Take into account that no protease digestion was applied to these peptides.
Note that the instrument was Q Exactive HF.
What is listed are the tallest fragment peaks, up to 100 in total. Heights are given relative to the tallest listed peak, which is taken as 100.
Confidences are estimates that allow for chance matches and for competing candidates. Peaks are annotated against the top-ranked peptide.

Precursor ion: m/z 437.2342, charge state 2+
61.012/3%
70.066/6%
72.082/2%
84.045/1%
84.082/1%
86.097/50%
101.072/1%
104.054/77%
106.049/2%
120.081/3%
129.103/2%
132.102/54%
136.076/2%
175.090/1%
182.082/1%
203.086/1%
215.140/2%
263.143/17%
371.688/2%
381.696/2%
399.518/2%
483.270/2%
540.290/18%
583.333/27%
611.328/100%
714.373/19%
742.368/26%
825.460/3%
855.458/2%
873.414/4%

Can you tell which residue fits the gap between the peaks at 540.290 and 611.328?
The gap equals 71.038 and corresponds to alanine (A), which has a residue mass of 71.037.

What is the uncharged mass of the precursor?
With 1.00728 as the proton mass, (m/z − 1.00728) × 2 = 872.454 Da.

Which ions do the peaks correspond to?
imm(P) 70.066, imm(L/I) 86.097, imm(M) 104.054, y1 132.102, int AM-CO 175.090, int AM 203.086, y2 263.143, b8++ 371.688, b5 483.270, b6 540.290, a7 583.333, b7 611.328, a8 714.373, b8 742.368

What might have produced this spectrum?
RPASAGAML (0.99)

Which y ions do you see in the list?
y1 and y2.

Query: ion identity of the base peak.
The peak at m/z 611.328 is the ion b7, which here means the first 7 residues (RPASAGA), charge 1+.